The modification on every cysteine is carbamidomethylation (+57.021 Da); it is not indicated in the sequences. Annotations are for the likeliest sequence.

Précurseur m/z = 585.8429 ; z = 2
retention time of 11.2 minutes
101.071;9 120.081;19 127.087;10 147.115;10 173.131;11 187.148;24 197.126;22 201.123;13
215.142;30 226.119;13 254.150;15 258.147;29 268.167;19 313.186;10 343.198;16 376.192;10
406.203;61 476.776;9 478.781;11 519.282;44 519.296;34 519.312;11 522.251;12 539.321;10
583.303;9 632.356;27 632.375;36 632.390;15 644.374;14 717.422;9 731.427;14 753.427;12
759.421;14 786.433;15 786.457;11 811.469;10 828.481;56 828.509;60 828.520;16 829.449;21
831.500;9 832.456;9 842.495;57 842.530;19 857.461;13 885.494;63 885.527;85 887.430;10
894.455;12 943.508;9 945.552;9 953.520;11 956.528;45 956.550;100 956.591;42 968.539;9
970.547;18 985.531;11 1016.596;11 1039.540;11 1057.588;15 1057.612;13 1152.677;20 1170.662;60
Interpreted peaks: y4 at 406.203; y5 +I at 519.282; y6 +L at 632.375; y7 +V at 731.427; y8 +P at 828.481; y9 +G at 885.527; y10 +A at 956.550; y10++ at 478.781; y11 +T at 1057.588; b2 +LT at 215.142; b4 +AG at 343.198; b6 +PV at 539.321; y8-NH3 at 811.469; b2-H2O at 197.126; b3-H2O at 268.167; internal-AGP at 226.119; internal-GPV at 254.150; internal-IGS at 258.147
Proposed sequence: LTAGPVLIGSSR, almost certain
Mods: none | Monoisotopic mass: 1169.6768 Da | Mass error: -4.8 ppm | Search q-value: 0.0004 | From protein: Succinate--CoA ligase [ADP-forming] subunit beta, mitochondrial (A0A0K0ECZ8) | Location: 148-159 | Protein's organism: Strongyloides stercoralis | Measured neutral mass: 1169.671 Da

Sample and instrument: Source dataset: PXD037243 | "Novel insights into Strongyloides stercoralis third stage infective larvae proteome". Sample species: Strongyloides stercoralis. 10,000 iL3 lysed in RapiGest/TEAB with sonication; reduced (TCEP), alkylated (iodoacetamide), trypsin-digested, C18 cleanup. Micro-LC (Halo C18) and nano-LC (PepMap C18) with TripleTOF 5600+ DDA; searched with ProteinPilot/Mascot against S. stercoralis UniProt. Sample conditions: material: infective third-stage larvae (iL3); time: 3 days agar plate culture; extract: RapiGest SF in TEAB lysate, tryptic digest. Proteins were cut into peptides with trypsin. Spectra from TripleTOF 5600.